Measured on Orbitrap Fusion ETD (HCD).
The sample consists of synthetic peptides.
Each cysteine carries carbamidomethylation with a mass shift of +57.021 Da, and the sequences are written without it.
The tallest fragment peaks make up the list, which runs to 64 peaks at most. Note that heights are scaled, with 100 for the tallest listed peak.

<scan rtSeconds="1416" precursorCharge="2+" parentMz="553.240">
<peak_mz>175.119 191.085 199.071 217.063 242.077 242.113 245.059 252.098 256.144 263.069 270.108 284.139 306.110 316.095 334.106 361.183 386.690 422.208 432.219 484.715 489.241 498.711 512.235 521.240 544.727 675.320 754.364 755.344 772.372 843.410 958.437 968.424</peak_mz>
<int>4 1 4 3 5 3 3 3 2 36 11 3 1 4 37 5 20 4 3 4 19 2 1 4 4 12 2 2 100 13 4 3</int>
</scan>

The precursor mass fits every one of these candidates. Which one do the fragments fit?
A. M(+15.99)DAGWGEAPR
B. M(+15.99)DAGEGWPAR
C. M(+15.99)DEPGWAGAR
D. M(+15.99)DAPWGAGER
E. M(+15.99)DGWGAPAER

Option: D; peptide: M(+15.99)DAPWGAGER.

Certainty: 99%
Ions assigned:
175.119,y1+ +R
361.183,y3+ +GE
432.219,y4+ +A
489.241,y5+ +G
675.320,y6+ +W
772.372,y7+ +P
386.690,y7++
843.410,y8+ +A
422.208,y8++
958.437,y9+ +D
263.069,b2+ +M(+15.99)D
334.106,b3+ +A
754.364,y7-H2O+
755.344,y7-NH3+
199.071,b2-CH4SO+
245.059,b2-H2O+
270.108,b3-CH4SO+
316.095,b3-H2O+
306.110,a3+
521.240,p-CH4SO++
544.727,p-NH3++
256.144,int(PW-CO)
284.139,int(PW)